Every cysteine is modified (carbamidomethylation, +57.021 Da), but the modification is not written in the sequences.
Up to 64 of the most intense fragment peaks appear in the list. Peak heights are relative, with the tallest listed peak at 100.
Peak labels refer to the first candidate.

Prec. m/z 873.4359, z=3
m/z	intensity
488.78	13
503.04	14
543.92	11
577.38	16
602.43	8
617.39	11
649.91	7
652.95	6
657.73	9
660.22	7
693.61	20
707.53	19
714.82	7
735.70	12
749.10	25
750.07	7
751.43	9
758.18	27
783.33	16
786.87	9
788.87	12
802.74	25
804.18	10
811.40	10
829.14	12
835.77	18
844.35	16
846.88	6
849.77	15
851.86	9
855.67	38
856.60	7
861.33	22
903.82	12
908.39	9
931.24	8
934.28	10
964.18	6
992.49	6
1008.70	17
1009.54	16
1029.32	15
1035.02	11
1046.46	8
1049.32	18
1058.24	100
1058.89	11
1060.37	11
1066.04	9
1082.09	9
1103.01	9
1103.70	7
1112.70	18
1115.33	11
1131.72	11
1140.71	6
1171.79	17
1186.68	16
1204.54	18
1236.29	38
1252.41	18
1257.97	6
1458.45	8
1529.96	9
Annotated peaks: 503.04 y4, 602.43 y5 +V, 931.24 y8 +SEL, 1046.46 y9 +D, 1103.70 y10 +G, 1204.54 y11 +T, 783.33 y14²⁺ +DM[Oxidation]V, 1131.72 y20²⁺, 849.77 y23³⁺ +DGI, 758.18 b14²⁺, 786.87 b15²⁺ +G, 1058.24 b20²⁺, 1115.33 b21²⁺ +N, 1236.29 b23²⁺ +LE, 1029.32 y9-NH3, 844.35 y7 or b16²⁺
Proposed peptide: ADGIPHYVTVDM[Oxidation]VTGDSELVNLEK
Certainty: confident
Mods: oxidation on M12; Formula: C113H180N28O41S; Precursor error: +10.6 ppm; Backbone bonds with an ion: 11 of 23; Source protein: CvpA family protein (C8U37_10541, A0A2T5IMU3); Taxon: Trichococcus patagoniensis; Observed mass: 2617.286 Da

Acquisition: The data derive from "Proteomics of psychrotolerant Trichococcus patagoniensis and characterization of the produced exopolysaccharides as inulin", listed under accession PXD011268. Organism: Trichococcus patagoniensis. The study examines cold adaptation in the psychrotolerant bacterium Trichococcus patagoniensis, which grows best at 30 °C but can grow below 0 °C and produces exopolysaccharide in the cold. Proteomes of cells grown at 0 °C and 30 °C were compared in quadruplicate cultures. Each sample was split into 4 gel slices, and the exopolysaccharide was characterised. Experimental condition: strain: DSM 18806T; material: cells; treatment: growth at 0 °C; extract: French press lysate, in-gel tryptic digest; fraction: gel slice b. The protein sample was treated with trypsin for digestion. Fragmentation: CID; instrument: LTQ Orbitrap. Low-resolution MS/MS; allow 0.5 m/z on fragment masses.